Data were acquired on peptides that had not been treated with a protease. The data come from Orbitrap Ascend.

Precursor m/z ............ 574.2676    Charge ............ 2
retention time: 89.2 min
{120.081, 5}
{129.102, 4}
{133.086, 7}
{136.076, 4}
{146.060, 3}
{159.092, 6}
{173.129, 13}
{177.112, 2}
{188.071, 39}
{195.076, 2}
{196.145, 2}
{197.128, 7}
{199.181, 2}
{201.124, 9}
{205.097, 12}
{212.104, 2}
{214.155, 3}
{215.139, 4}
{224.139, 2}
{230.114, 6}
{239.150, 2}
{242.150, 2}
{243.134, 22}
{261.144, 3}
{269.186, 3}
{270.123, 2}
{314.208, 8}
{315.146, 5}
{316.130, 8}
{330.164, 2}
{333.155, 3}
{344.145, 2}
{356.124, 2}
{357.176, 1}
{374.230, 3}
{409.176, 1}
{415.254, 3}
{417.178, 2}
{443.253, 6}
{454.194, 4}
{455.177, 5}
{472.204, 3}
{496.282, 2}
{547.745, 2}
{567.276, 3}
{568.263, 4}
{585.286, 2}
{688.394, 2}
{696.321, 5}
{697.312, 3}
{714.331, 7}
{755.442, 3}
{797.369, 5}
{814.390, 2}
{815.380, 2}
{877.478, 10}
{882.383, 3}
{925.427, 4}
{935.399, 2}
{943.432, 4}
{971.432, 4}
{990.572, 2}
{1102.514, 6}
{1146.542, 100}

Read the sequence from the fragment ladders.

At charge 2+, a precursor m/z of 574.2676 gives a neutral mass of 1146.521 Da.

The b-ion series, read from the N-terminus, with a start of 1.007 (one proton):
b2 242.150: +241.143 = a gap, perhaps L/I + Q
b3 357.176: +115.026 = D
b4 472.204: +115.028 = D
b5 585.286: +113.082 = L/I
b6 714.331: +129.045 = E
b7 815.380: +101.049 = T
b8 943.432: +128.052 = Q
From the final b ion to the whole peptide (MH+ minus water): 186.09 = W

Partial sequence: (241.143 Da)DDLETQW. Each L may be isoleucine.

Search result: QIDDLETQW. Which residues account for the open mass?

241.143 Da is QI, whose residues add up to 241.143.
The peptide's calculated mass is 1146.519 Da.

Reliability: 0.99
Fragment matches: [(159.092, "immonium W"), (205.097, "y1"), (214.155, "a2"), (224.139, "b2-H2O"), (242.150, "b2"), (315.146, "y2-H2O"), (316.130, "y2-NH3"), (333.155, "y2"), (344.145, "internal IDD"), (357.176, "b3"), (417.178, "y3-NH3"), (454.194, "b4-H2O"), (455.177, "b4-NH3"), (472.204, "b4"), (567.276, "b5-H2O"), (568.263, "b5-NH3"), (585.286, "b5"), (696.321, "b6-H2O"), (714.331, "b6"), (797.369, "b7-H2O"), (815.380, "b7"), (925.427, "b8-H2O"), (943.432, "b8")]